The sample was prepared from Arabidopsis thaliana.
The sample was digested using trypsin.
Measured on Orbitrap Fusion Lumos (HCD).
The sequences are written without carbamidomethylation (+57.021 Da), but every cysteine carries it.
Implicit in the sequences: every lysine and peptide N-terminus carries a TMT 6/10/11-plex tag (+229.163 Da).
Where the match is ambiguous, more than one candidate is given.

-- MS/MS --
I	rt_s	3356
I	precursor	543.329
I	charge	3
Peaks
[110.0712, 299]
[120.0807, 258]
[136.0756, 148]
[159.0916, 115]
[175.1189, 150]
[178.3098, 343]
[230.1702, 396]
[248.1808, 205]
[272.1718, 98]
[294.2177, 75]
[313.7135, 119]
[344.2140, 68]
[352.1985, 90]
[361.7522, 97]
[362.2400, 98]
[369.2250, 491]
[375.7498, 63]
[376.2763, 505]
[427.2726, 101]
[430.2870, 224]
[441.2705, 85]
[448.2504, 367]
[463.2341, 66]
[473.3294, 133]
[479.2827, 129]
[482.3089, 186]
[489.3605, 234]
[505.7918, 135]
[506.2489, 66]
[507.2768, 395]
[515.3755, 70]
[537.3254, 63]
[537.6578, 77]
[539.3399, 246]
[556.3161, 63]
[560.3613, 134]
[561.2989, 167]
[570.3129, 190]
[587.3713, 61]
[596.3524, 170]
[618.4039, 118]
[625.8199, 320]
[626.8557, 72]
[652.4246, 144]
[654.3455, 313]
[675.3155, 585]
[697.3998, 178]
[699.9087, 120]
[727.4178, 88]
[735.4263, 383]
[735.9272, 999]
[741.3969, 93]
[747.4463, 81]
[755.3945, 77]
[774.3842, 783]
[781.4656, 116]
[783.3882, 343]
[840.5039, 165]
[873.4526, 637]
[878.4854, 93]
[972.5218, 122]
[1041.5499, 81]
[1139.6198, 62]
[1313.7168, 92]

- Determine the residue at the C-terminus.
  Lysine (K).

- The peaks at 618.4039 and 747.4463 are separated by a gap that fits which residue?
  Observed 129.0424, residue mass 129.0426, matched to glutamate (E).

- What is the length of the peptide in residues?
  7 residues long.

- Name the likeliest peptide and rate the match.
  KYMEELK (0.99)

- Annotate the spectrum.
  Imm-Y 136.08, intact tag 230.17, b1++ 294.22, b2++ 375.75, y1+ 376.28, b3++ 441.27, y2+ 489.36, b4++ 505.79, precursor-H2O+++ 537.33, precursor-NH3+++ 537.66, b5++ 570.31, y3+ 618.40, b6++ 626.86, y4+ 747.45, y5+ 878.49, y6+ 1041.55, b5+ 1139.62
Probable second peptide in the scan: GGYFEM(+15.99)TNLPPR (3+), giving y1+ 175.12, y2+ 272.17, b2+ 344.21, y3+ 369.23, y4+ 482.31, b3+ 507.28, y5+ 596.35, b4+ 654.35, y6+ 697.40, b5+ 783.39